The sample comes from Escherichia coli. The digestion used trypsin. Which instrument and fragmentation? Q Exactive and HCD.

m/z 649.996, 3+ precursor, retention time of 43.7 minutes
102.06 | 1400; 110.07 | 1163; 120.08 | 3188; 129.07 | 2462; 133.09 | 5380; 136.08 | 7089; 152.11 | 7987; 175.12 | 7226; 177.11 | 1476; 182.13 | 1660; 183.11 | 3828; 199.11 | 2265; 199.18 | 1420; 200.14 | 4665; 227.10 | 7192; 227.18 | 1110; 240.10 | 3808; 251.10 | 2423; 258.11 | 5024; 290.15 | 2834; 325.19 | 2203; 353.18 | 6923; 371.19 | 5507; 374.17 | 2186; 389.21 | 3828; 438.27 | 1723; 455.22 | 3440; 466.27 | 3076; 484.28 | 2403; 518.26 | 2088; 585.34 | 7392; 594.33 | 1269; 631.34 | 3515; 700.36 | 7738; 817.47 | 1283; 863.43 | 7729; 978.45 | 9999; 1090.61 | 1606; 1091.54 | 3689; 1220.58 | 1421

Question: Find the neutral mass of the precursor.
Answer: (m/z − 1.00728) × 3 = 1946.966 Da.

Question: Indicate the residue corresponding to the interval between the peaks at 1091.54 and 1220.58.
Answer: The gap equals 129.04 and corresponds to glutamate (E), which has a residue mass of 129.04.

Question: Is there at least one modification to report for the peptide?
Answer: Yes. On the peptide: crotonylation on K12.

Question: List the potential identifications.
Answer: EQIIFPEIDYDK[Crotonyl]VDR (0.99)

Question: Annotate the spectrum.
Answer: {"a1": 102.06, "imm F": 120.08, "imm Y": 136.08, "y1": 175.12, "internal PE-CO": 199.11, "internal II-CO": 199.18, "internal PE": 227.10, "internal II": 227.18, "b2-H2O": 240.10, "b2": 258.11, "y2": 290.15, "b3-H2O": 353.18, "b3": 371.19, "internal FPE": 374.17, "y3": 389.21, "internal PEID": 455.22, "b4-H2O": 466.27, "b4": 484.28, "y4": 585.34, "b5": 631.34, "y5": 700.36, "y6": 863.43, "y7": 978.45, "y8": 1091.54, "y9": 1220.58}

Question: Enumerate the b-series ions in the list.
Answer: b2, b3, b4 and b5.

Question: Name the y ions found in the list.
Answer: y1, y2, y3, y4, y5, y6, y7, y8 and y9.

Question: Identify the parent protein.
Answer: Large ribosomal subunit protein uL5 (rplE, P62401), residues 134 to 148.

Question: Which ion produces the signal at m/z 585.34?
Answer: The ion y4 accounts for m/z 585.34: the last 4 residues (KVDR), charge 1+.